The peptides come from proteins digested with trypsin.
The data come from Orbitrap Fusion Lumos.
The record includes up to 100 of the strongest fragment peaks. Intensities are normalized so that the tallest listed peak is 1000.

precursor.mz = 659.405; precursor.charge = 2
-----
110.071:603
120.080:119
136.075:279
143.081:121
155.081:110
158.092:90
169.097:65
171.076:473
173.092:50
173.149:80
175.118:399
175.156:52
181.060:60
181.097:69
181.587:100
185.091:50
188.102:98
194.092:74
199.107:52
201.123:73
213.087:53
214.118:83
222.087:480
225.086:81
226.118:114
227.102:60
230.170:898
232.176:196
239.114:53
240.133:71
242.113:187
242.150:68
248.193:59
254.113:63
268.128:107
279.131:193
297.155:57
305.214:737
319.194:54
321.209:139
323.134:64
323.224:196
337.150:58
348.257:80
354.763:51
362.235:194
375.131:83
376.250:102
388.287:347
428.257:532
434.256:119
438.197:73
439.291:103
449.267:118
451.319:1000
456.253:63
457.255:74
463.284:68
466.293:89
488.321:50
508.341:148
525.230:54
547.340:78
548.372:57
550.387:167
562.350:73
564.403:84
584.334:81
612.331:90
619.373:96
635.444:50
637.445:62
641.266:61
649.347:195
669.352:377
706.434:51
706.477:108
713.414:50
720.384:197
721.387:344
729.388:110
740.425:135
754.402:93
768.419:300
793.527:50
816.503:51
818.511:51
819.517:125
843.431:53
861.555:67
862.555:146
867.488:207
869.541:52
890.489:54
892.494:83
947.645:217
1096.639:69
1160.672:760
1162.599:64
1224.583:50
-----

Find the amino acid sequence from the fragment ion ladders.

Precursor m/z 659.405, charge 2+, neutral mass 1316.795 Da.

Reading from the C-terminal end, the y series starts at water plus a proton (19.018):
y1 451.319: +432.301 = K(+304.21)
y2 550.387: +99.068 = V
y? 706.477: +156.090 = a mass that would fit R, or G + V
y? 869.541: +163.064 = Y
From the last y ion to the whole peptide (MH+): 448.26 = a mass that would fit G + S, after taking off the terminal +304.21

The b-ion series, read from the N-terminus, with a start of 1.007 (one proton):
b1 362.235: +361.228 = G with the terminal +304.21
b2 449.267: +87.032 = S
b3 612.331: +163.064 = Y
b4 669.352: +57.021 = G
b5 768.419: +99.067 = V
b6 867.488: +99.069 = V
Delta mass, final b ion to full peptide (MH+ minus water): 432.30 = K(+304.21)

The matched peptide reads [TMTpro]-GSYGVVK[TMTpro] and has a calculated mass of 1316.795 Da.

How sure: very high, 98%
Peak annotations: y1+ at 451.32, y2+ at 550.39, y4+ at 706.48, y5+ at 869.54, b1+ at 362.24, b2+ at 449.27, b3+ at 612.33, b4+ at 669.35, b5+ at 768.42, b6+ at 867.49, a3+ at 584.33, a5+ at 740.43, imm Y at 136.08, cleaved tag at 305.21